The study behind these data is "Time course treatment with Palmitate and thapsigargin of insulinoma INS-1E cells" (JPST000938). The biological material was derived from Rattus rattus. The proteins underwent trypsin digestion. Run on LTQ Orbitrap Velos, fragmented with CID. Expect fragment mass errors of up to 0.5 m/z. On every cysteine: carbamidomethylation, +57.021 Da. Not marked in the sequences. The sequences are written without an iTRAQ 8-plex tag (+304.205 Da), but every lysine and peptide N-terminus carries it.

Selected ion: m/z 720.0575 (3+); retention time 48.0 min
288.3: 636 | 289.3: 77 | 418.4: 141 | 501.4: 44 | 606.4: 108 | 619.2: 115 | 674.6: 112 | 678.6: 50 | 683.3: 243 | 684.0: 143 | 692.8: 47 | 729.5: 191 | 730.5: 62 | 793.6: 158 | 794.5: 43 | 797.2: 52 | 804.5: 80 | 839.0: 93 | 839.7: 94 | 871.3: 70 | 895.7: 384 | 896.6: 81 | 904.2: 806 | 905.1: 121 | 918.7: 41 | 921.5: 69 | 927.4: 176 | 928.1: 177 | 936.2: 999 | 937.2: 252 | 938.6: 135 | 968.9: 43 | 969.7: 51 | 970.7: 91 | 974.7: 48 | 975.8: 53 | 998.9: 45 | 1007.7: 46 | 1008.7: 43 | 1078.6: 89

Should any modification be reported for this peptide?
Yes, as follows: oxidation on M2.

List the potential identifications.
LM[Oxidation]IDEKGQSEDLR - 0.99

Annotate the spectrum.
ion	m/z
y2	288.3
y7	804.5
y8(2+)	619.2
y9(2+)	683.3
y12(2+)	871.3
b1	418.4
b3	678.6
b4	793.6
b11(2+)	936.2
y9-H2O(2+)	674.6
b4 iso1	794.5

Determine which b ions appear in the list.
b1, b3, b4 and b11.

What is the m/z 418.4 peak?
m/z: 418.4 | Ion: b1 | Description: the first residue (L), charge 1+

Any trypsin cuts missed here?
Cleavage did not occur after K6; the total is 1.

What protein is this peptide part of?
LIM domain kinase 1 (Limk1, P53669, Rattus norvegicus), residues 484 to 496.